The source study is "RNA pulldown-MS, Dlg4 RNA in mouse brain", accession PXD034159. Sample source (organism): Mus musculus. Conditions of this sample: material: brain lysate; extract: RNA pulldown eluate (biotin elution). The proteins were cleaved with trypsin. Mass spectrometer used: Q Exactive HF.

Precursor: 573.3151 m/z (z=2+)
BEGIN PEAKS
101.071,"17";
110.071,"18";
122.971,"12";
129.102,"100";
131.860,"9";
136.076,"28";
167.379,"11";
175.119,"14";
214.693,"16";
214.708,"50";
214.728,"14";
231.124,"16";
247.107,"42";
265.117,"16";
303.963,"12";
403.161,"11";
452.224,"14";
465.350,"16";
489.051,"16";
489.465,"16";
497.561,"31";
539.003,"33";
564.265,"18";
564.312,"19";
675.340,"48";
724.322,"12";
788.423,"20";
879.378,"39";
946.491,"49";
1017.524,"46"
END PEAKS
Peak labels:
y1: 175.119
p-H2O++: 564.312
y6: 675.340
y7: 788.423
y9: 946.491
y10: 1017.524
Peptide candidates:
1. KAGTITSTPNR [99%]
Mods: none
Chemical formula: C47H84N16O17
Precursor mass error: -3.8 ppm
Matched intensity: 26%
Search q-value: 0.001
Source protein: Protein phosphatase 1H (Ppm1h, Q3UYC0)
Position in protein: 106-116
Taxon: Mus musculus
Measured neutral mass: 1144.616 Da
Order not shown by the fragments: G3-T4, T6-N10